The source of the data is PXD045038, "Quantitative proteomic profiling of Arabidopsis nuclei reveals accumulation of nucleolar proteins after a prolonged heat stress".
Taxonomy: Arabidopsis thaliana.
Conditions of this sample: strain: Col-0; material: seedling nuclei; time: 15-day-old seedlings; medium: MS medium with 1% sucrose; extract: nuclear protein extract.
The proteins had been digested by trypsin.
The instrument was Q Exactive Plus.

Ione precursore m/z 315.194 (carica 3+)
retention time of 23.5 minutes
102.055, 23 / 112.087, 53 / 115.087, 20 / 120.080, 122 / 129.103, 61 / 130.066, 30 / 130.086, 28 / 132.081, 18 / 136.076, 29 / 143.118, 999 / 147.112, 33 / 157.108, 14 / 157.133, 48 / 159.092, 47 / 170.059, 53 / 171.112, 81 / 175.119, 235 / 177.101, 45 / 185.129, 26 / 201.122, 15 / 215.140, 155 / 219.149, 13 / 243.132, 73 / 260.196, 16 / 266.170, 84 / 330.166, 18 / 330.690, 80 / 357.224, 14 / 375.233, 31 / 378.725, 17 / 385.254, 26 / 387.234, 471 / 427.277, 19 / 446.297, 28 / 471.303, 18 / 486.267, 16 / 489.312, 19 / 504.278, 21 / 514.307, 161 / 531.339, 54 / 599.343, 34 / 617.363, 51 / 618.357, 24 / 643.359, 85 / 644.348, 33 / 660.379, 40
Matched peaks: 102.055 -> E immonium, 112.087 -> R-NH3 immonium, 143.118 -> a2, 157.108 -> y1-H2O, 171.112 -> b2, 175.119 -> y1, 201.122 -> int(SL), 215.140 -> int(LE-CO), 243.132 -> int(LE), 266.170 -> y4²⁺, 330.166 -> int(LES), 330.690 -> y5²⁺, 357.224 -> int(SLR), 378.725 -> y6-NH3²⁺, 387.234 -> y6²⁺, 427.277 -> y3-NH3, 486.267 -> int(ESLR), 514.307 -> y4-NH3, 531.339 -> y4, 643.359 -> y5-NH3, 660.379 -> y5
Sequences that fit:
* GILESLRR (95%)
Modified residues: none
Formula: C40H74N14O12
Explained intensity: 76%
Residues whose order the peaks leave open: G1-I2, S5-R7